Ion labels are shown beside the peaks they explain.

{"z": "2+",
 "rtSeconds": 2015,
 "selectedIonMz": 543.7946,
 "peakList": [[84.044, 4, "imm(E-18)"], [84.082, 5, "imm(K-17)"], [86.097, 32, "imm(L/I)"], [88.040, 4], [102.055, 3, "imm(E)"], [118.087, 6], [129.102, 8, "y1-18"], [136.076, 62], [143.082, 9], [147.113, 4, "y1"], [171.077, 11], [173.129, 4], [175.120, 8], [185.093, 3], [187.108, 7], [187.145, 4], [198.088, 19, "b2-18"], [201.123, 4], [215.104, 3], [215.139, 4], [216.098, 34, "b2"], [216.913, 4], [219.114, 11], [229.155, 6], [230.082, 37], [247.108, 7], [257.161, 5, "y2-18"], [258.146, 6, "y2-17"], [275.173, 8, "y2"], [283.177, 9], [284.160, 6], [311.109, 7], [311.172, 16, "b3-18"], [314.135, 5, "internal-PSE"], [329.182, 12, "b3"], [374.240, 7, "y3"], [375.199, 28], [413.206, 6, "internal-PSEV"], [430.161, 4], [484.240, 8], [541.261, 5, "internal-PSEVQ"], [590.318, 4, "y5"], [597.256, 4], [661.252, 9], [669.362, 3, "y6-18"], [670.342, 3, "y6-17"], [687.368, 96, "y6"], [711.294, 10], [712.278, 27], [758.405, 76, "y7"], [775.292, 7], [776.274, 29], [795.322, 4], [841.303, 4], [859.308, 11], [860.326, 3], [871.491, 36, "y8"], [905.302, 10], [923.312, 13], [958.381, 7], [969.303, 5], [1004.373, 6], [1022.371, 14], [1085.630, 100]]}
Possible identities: {"NTIAPSEVQK": "99%"}
Formula: C46H79N13O17 | Monoisotopic mass: 1085.5717 Da | Precursor error: +2.7 ppm | Share of listed intensity explained: 43% | Bonds covered: 7 of 9 | Source protein: Liprin-beta-1 (PPFIBP1, Q86W92) | Protein positions: 797-806 | Residues whose order the peaks leave open: N1-T2, S6-E7

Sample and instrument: Sampled organism(s): Homo sapiens. Sample conditions: extract: MHC class I immunoprecipitated peptides. Was there a digestion step? No, the peptides were measured without protease treatment. Instrument: orbitrap.